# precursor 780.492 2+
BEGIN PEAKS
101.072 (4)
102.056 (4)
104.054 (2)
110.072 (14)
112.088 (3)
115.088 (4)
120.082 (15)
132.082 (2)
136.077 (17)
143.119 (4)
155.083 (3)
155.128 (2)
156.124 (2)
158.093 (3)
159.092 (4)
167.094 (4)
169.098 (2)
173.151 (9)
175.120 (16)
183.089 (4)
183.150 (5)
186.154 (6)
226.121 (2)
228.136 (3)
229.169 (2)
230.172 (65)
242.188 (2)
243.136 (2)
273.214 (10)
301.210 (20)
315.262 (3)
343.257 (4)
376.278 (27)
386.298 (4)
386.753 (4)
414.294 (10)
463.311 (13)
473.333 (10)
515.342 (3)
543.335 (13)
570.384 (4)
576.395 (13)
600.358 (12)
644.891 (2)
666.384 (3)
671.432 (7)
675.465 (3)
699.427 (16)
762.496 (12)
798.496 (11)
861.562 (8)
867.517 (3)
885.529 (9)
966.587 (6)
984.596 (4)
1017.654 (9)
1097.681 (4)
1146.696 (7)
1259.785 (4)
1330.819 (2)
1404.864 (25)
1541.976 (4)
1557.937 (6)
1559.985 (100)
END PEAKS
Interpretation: (+229.16)-AIEGVVSVLSK(+229.16) (0.99)
Mods: a TMT 6/10/11-plex tag on the N-terminus and a TMT 6/10/11-plex tag on K11
Monoisotopic mass: 1558.9700 Da
Intensity explained: 66%
Bond coverage: 10 of 10
From protein: Peptide chain release factor 2 (prfB, A0AAE5ZBJ8)
Residues: 64-74
Species: Cupriavidus necator
Measured neutral mass: 1558.969 Da
Identified fragments: {"y1 +K(+229.16)": 376.28, "y2 +S": 463.31, "y3 +L": 576.40, "y4 +V": 675.47, "y5 +S": 762.50, "y6 +V": 861.56, "y8 +GV": 1017.65, "y9 +E": 1146.70, "y10 +I": 1259.79, "b1 +(+229.16)-A": 301.21, "b2 +I": 414.29, "b3 +E": 543.34, "b4 +G": 600.36, "b5 +V": 699.43, "b6 +V": 798.50, "b7 +S": 885.53, "b8 +V": 984.60, "b9 +L": 1097.68, "b7-H2O": 867.52, "b8-H2O": 966.59, "a1": 273.21, "a2": 386.30, "a3": 515.34, "a5": 671.43, "p": 1559.99, "immonium E": 102.06, "whole tag": 230.17}

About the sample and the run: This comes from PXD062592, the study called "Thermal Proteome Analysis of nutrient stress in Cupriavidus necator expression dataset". Organism of origin: Cupriavidus necator H16. Sample conditions: strain: H16; material: cells. Peptides were produced with trypsin as the protease. The peptides were measured on Q Exactive. Charge deconvolution was applied to those fragments whose charge was readable.